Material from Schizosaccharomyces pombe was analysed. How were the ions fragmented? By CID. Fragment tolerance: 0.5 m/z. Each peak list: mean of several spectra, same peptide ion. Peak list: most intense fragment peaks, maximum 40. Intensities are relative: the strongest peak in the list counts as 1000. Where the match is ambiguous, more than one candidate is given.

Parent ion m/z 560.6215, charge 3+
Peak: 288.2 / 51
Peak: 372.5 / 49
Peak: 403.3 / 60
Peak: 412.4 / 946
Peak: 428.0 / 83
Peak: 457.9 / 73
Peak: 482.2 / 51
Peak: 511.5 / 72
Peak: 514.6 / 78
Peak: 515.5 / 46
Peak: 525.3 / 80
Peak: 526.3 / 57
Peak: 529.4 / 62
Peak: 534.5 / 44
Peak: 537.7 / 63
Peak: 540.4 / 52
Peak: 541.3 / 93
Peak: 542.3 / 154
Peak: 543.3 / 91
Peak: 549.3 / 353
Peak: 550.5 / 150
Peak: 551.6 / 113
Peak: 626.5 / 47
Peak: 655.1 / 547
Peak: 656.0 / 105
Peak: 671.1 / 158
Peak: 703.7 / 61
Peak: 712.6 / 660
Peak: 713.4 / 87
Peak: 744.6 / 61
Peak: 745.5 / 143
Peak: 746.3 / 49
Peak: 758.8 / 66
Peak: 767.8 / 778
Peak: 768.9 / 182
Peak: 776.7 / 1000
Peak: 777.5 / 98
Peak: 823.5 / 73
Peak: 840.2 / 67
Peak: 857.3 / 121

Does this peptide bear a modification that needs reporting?
No, none.

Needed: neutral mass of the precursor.
1678.843 Da, found by subtracting 1.00728 from the m/z and multiplying the difference by 3.

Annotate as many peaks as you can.
y4++ = 288.2 | y6++ = 412.4 | y3 = 428.0 | b5-NH3 = 541.3 | y11++ = 655.1 | y12++ = 712.6 | y13++ = 776.7 | y6 = 823.5 | b8 = 857.3

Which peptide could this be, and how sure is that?
1. KQDGEAIDFTFRPR - 99%

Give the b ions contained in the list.
b8.

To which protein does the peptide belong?
Riboflavin synthase (rib5, Q9Y7P0), residues 113 to 126.

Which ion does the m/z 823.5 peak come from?
At m/z 823.5 the ion is y6, which denotes the last 6 residues (FTFRPR), charge 1+.

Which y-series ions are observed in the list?
y3, y4, y6, y11, y12 and y13.